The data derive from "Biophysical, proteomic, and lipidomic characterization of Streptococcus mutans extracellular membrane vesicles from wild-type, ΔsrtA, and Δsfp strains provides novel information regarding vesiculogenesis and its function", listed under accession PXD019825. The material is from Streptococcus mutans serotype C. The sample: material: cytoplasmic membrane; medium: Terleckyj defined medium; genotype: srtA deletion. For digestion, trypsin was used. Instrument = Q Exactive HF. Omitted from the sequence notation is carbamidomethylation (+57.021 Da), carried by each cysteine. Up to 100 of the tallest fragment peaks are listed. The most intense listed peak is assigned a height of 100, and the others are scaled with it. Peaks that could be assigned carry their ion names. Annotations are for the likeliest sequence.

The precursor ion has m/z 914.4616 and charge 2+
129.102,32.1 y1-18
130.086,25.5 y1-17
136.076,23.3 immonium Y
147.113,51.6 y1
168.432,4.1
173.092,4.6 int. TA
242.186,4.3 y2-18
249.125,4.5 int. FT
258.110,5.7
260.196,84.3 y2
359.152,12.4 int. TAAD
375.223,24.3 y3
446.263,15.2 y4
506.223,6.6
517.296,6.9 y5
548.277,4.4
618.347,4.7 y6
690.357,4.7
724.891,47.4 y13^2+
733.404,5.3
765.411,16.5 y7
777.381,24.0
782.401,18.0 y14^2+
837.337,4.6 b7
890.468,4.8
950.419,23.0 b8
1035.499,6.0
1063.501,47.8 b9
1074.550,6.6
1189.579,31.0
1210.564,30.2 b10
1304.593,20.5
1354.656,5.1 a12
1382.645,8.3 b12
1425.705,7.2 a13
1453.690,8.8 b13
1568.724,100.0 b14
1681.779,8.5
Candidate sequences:
1. YTN(deam)DRGELIFTAADIK | 98%
Chemical formula: C81H126N20O28 | Monoisotopic mass: 1826.9050 Da | Error: +2.0 ppm | Share of listed intensity explained: 82% | Cleavages seen: 11 of 15 | Precursor neutral mass: 1826.909 Da